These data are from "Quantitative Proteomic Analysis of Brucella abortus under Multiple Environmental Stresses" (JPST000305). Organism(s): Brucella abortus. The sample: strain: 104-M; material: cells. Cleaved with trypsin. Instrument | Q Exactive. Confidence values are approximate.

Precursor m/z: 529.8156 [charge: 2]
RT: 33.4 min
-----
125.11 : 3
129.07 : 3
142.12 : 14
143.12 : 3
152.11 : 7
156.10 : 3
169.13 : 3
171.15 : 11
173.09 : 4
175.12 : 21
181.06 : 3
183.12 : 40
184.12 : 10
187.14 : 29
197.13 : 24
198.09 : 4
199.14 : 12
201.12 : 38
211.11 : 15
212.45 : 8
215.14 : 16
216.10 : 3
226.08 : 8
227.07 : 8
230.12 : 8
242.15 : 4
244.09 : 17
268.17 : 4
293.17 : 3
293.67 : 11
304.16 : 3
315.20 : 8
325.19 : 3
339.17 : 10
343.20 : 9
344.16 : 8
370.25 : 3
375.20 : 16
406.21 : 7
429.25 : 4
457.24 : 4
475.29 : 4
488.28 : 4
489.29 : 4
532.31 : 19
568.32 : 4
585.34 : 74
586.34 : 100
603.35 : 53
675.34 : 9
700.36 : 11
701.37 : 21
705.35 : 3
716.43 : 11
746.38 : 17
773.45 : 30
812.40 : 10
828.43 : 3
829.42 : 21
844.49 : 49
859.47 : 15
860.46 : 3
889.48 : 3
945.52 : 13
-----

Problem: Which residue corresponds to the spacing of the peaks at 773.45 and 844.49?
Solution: They sit 71.04 apart, and that matches alanine (A) (residue mass 71.04).

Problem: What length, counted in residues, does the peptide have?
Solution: 11 residues in total.

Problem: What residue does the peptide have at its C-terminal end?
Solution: K, lysine.

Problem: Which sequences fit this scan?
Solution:
  LTAGIAGSQIK 99%

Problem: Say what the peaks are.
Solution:
m/z 585.34: y6-H2O
m/z 603.35: y6
m/z 844.49: y9
m/z 773.45: y8
m/z 187.14: a2
m/z 197.13: b2-H2O
m/z 532.31: y5
m/z 215.14: b2
m/z 716.43: y7
m/z 343.20: b4
m/z 344.16: internal AGSQ
m/z 230.12: internal TAG
m/z 315.20: a4
m/z 242.15: internal AGI
m/z 198.09: internal AGS-H2O
m/z 475.29: y4
m/z 268.17: b3-H2O
m/z 293.17: y6-H2O++
m/z 216.10: internal AGS
m/z 325.19: b4-H2O
m/z 370.25: y3-H2O